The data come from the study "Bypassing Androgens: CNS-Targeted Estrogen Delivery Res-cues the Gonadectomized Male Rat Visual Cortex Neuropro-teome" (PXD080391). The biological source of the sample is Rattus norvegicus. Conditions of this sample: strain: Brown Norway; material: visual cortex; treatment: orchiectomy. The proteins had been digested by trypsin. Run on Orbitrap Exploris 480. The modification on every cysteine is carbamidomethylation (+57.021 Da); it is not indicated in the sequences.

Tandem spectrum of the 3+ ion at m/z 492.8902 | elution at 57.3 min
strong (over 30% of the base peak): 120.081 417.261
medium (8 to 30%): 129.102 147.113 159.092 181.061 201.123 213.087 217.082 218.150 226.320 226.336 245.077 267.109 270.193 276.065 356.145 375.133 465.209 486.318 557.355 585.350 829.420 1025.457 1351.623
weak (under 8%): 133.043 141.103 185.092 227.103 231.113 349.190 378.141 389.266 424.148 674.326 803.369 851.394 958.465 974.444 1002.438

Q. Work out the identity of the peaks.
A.
147.11  y1
674.33  y5
803.37  y6
276.07  b2
375.13  b3
129.10  y1-H2O
133.04  a1
120.08  Imm-F
159.09  Imm-W

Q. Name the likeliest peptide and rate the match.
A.
1) CDVLWEDFHQK: 99%
Likely also present: LRFPAEDEFPDLSSHNNHMAK (5+), giving y2 218.15, b2 270.19, y3 349.19, b3 417.26, b5 585.35, b7 829.42, y7 851.39, b8 958.47, y9 1025.46